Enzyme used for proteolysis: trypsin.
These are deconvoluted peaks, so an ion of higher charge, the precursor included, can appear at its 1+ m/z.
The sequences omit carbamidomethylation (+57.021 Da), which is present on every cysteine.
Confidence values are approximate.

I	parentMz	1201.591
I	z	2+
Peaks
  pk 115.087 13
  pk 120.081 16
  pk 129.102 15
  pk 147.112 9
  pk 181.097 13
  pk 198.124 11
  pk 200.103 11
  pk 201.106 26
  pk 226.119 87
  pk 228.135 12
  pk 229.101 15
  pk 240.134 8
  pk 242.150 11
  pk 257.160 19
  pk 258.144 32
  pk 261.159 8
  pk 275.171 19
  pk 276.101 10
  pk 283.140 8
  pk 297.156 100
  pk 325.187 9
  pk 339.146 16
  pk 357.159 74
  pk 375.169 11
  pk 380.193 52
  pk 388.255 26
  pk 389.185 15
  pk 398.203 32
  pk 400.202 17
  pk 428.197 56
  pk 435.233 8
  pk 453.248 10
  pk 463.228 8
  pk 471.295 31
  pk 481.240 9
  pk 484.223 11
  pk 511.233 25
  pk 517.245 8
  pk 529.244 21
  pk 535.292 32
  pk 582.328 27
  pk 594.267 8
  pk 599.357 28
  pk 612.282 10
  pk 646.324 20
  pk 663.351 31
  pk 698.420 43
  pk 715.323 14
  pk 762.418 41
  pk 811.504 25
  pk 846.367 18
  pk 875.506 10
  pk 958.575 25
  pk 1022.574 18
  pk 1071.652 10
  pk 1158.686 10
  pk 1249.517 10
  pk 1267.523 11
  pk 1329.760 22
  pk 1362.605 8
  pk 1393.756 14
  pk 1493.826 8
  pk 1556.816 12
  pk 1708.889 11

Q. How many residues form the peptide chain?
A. Residues: 21.

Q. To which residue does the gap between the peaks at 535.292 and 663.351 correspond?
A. Spacing 128.059 -> glutamine (Q), residue mass 128.059.

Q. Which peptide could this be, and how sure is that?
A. MPQATTTDYGNSLFIVQM(ox)LQK
Probability: 0.99

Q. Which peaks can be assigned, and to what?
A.
120.081,F immonium
129.102,y1-H2O
147.112,y1
198.124,internal PQ-CO
200.103,internal QA
201.106,a2
226.119,internal PQ
228.135,internal VQ
229.101,b2
242.150,internal LQ
257.160,y2-H2O
258.144,y2-NH3
261.159,internal LF
275.171,y2
276.101,internal QM(ox)
297.156,internal PQA
339.146,b3-H2O
357.159,b3
375.169,internal VQM(ox)
388.255,y3
389.185,internal QM(ox)L
398.203,internal PQAT
400.202,a4
428.197,b4
471.295,y4-CH4SO
511.233,b5-H2O
517.245,internal QM(ox)LQ
529.244,b5
535.292,y4
612.282,b6-H2O
646.324,y5-NH3
663.351,y5
698.420,y6-CH4SO
762.418,y6
811.504,y7-CH4SO
846.367,b8
875.506,y7
958.575,y8-CH4SO
1022.574,y8
1071.652,y9-CH4SO
1158.686,y10-CH4SO
1249.517,b12-H2O
1267.523,b12
1329.760,y12-CH4SO
1362.605,b13-H2O
1393.756,y12
1556.816,y13
1708.889,y15-CH4SO

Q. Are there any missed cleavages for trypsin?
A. Zero.

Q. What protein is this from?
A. Spectrin beta chain, non-erythrocytic 2 (LOC118267743, A0A9R0DMT1, Spodoptera frugiperda), residues 1506 to 1526 (not unique: other genes encoding it, 1).